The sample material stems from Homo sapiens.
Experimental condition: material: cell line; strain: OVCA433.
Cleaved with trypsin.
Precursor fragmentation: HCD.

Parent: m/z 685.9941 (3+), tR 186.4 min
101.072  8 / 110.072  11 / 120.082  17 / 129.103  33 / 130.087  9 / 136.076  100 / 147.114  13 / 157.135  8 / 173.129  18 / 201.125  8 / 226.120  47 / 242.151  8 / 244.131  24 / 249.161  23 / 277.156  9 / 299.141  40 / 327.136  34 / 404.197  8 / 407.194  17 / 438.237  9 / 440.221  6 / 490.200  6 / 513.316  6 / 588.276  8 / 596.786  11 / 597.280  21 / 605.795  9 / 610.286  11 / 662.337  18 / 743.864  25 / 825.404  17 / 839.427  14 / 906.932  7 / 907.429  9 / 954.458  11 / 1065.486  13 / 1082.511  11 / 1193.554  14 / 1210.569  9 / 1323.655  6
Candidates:
* (+43.01)-SLYYYIQQDTKGDYQK (0.99)
Modifications: carbamylation on the N-terminus | Elemental formula: C93H134N22O31 | Theoretical neutral mass: 2054.9585 Da | Precursor mass error: +0.9 ppm | Intensity explained: 88% | Cleavages seen: 11 of 15
Peak annotations:
101.072  8 (Q immonium) / 110.072  11 (?) / 120.082  17 (?) / 129.103  33 (y1-H2O) / 130.087  9 (y1-NH3) / 136.076  100 (Y immonium) / 147.114  13 (y1) / 157.135  8 (?) / 173.129  18 (?) / 201.125  8 (?) / 226.120  47 (b2-H2O) / 242.151  8 (int IQ) / 244.131  24 (b2) / 249.161  23 (int LY-CO) / 277.156  9 (int LY) / 299.141  40 (int YY-CO) / 327.136  34 (int YY) / 404.197  8 (?) / 407.194  17 (b3) / 438.237  9 (y3) / 440.221  6 (int LYY) / 490.200  6 (int YYY) / 513.316  6 (?) / 588.276  8 (?) / 596.786  11 (y10-H2O++) / 597.280  21 (y10-NH3++) / 605.795  9 (y10++) / 610.286  11 (y5) / 662.337  18 (y11++) / 743.864  25 (y12++) / 825.404  17 (y13++) / 839.427  14 (y7) / 906.932  7 (y14++) / 907.429  9 (y14++ 13C) / 954.458  11 (y8) / 1065.486  13 (y9-NH3) / 1082.511  11 (y9) / 1193.554  14 (y10-NH3) / 1210.569  9 (y10) / 1323.655  6 (y11)